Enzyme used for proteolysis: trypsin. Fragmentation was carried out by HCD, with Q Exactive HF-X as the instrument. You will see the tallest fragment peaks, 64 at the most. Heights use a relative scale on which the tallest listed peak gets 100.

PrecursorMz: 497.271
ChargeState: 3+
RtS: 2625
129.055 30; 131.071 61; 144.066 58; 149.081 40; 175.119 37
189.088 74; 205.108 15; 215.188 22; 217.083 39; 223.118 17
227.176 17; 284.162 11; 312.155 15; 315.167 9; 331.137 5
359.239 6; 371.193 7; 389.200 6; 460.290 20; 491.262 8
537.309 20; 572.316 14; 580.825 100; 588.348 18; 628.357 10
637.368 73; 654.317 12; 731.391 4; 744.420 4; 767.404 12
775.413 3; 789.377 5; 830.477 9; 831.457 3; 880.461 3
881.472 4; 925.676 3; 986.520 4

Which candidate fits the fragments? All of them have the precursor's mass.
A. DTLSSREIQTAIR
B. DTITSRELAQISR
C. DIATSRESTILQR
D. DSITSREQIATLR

Answer A: DTLSSREIQTAIR. Matched b and y ions by option: 10 for A, 4 for B, 1 for C and 5 for D.

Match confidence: high
Peak assignments:
175.12 y1
359.24 y3
460.29 y4
588.35 y5
830.48 y7
537.31 y9^2
580.83 y10^2
637.37 y11^2
217.08 b2
789.38 b7
572.32 y10-17^2
628.36 y11-18^2
312.16 b3-18
189.09 a2
371.19 internal-EIQ